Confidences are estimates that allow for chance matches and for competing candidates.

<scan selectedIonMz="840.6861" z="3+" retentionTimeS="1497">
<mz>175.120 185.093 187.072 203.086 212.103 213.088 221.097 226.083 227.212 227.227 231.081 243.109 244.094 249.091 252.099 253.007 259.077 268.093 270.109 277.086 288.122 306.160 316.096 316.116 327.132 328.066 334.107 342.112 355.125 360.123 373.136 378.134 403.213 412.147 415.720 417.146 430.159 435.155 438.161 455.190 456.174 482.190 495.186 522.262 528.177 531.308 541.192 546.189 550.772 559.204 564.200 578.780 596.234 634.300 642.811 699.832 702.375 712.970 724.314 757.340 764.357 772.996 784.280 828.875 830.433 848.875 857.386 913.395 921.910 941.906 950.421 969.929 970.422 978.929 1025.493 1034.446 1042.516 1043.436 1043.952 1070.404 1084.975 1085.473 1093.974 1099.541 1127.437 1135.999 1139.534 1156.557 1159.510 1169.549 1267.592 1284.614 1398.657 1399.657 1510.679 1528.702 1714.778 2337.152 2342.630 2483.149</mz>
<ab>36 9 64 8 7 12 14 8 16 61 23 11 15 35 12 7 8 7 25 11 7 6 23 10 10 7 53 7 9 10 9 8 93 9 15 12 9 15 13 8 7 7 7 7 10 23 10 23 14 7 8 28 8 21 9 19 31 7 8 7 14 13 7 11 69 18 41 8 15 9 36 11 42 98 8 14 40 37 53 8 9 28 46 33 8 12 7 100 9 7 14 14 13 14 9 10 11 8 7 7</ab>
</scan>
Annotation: y_1 +R (175.12), y_2 +M (306.16), y_3 +P (403.21), y_4 +K (531.31), y_6 +GN (702.38), y_7 +Q (830.43), y_7^2 (415.72), y_9 +PD (1042.52), y_10 +G (1099.54), y_11 +G (1156.56), y_11^2 (578.78), y_12 +Q (1284.61), y_12^2 (642.81), y_13 +N (1398.66), y_13^2 (699.83), y_14^2 +E (764.36), y_15^2 +E (828.88), y_16^2 +G (857.39), y_17^2 +E (921.91), y_18^2 +G (950.42), y_19^2 +G (978.93), y_21^2 +TE (1093.97), b_2 +GE (187.07), b_3 +M[Oxidation] (334.11), b_4 +T (435.16), b_5 +E (564.20), y_9-NH3 (1025.49), y_11-NH3 (1139.53), y_12-NH3 (1267.59), y_12-NH3^2 (634.30), y_14-NH3 (1510.68), y_16-NH3^2 (848.88), y_17-NH3^2 (913.40), y_18-NH3^2 (941.91), y_19-H2O^2 (969.93), y_19-NH3^2 (970.42), y_20-H2O^2 (1034.45), y_21-H2O^2 (1084.98), b_3-CH4SO (270.11), b_3-H2O (316.10), b_4-H2O (417.15), b_5-H2O (546.19), int. PD-CO (185.09), int. GGP (212.10), int. PD (213.09), int. M[Oxidation]T-CO (221.10), int. EN-H2O (226.08), int. M[Oxidation]T-H2O (231.08), int. NQ (243.11), int. EN (244.09), int. M[Oxidation]T (249.09), int. EM[Oxidation]-H2O (259.08), int. EM[Oxidation] (277.09), int. TEG (288.12), int. EGE (316.12), int. GGPD (327.13), int. EEN-H2O (355.13), int. EM[Oxidation]T-H2O (360.12), int. EEN (373.14), int. EM[Oxidation]T (378.13), int. GEEN (430.16), y_13 isotope (1399.66)
Call: GEM[Oxidation]TEGGEGEENQGGPDQGNKPMR
How sure: 99%
Precursor mass error: +3.0 ppm; Explained intensity: 75%; Protein match: Y-box-binding protein 1 (ybx1, B5DE31); Organism: Danio rerio; Residues whose order the peaks leave open: G1-E2, P16-D17, G19-N20

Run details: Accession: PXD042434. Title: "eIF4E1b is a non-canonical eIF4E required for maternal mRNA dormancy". The sample analysed here came from Danio rerio. Anti-GFP agarose immunoprecipitation from oocyte or embryo lysates, on-bead tryptic digestion; nanoLC (PepMap C18, 120 min gradient) on Orbitrap Exploris 480 or Orbitrap Eclipse with FAIMS, data-dependent acquisition. Proteolysis was carried out with trypsin. Frag. method: HCD.